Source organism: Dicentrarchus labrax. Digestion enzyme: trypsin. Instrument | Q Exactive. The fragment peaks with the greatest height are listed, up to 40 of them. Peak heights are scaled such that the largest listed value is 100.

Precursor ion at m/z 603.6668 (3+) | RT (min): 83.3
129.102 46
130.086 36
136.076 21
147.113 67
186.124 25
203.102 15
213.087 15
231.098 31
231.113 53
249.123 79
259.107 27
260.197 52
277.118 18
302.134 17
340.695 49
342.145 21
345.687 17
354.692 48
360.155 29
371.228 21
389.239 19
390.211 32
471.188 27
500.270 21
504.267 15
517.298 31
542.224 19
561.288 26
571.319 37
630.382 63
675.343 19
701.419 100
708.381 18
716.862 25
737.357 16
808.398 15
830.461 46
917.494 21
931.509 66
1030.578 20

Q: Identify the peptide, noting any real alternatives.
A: LRDVSHALDNIDTVLK
Match confidence: 99%
Could also be: -

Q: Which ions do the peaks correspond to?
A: 147.113 (y1); 260.197 (y2); 917.494 (y8); 1030.578 (y9); 571.319 (b5); 708.381 (b6); 354.692 (b6^2); 390.211 (b7^2); 504.267 (b9^2); 561.288 (b10^2); 675.343 (b12^2); 129.102 (y1-18); 130.086 (y1-17); 345.687 (b6-18^2); 716.862 (b13-18^2); 302.134 (internal DVS)
Likely also present: EFTEALQELK/2 at m/z 604.31, with 277.118 (b2); 389.239 (y3); 517.298 (y4); 630.382 (y5); 701.419 (y6); 830.461 (y7); 931.509 (y8)